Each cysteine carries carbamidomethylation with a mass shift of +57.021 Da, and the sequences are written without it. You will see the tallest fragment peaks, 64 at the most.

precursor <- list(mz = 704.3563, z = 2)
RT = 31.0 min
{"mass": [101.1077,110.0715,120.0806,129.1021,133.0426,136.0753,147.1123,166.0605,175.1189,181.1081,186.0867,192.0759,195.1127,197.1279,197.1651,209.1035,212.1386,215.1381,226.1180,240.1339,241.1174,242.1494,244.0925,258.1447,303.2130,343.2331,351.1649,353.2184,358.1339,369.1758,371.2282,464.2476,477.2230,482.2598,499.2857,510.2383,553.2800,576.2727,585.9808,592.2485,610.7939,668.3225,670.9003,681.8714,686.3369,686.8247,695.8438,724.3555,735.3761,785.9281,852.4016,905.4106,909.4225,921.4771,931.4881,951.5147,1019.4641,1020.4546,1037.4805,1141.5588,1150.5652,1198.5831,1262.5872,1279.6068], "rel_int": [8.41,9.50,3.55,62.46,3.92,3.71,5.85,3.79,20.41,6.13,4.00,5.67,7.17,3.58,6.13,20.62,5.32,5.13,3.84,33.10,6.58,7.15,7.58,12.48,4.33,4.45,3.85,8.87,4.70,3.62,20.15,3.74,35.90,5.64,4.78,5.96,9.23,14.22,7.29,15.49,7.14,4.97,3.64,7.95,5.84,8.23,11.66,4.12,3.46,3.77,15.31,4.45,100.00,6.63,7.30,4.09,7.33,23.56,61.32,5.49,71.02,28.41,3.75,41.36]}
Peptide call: KEIQGFLDCAAR (99%)
Mods: only the fixed ones
Chemical formula: C60H98N18O19S
Error: +0.3 ppm
Bond coverage: 8 of 11
Source protein: Small ribosomal subunit protein mS37 (CHCHD1, Q96BP2)
Location: 68-79
Measured neutral mass: 1406.698 Da
Peak labels: 175.1189 [y1 +R], 477.2230 [y4 +CAA], 592.2485 [y5 +D], 852.4016 [y7 +FL], 909.4225 [y8 +G], 1037.4805 [y9 +Q], 1150.5652 [y10 +I], 1279.6068 [y11 +E], 258.1447 [b2 +KE], 371.2282 [b3 +I], 499.2857 [b4 +Q], 931.4881 [b8], 1019.4641 [y9-H2O], 1020.4546 [y9-NH3], 510.2383 [y9-H2O++], 1262.5872 [y11-NH3], 240.1339 [b2-H2O], 241.1174 [b2-NH3], 353.2184 [b3-H2O], 482.2598 [b4-NH3], 101.1077 [a1], 343.2331 [a3], 695.8438 [precursor-NH3++], 186.0867 [internal QG], 242.1494 [internal IQ], 120.0806 [immonium F], 133.0426 [immonium C(cam)]

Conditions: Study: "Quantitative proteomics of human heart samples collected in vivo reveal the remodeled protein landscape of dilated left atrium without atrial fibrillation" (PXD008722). The sample is from Homo sapiens. The sample: material: right atrium biopsy; clinical group: mitral valve regurgitation; fraction: 1. The peptides result from digestion with trypsin. Setup: Q Exactive, HCD.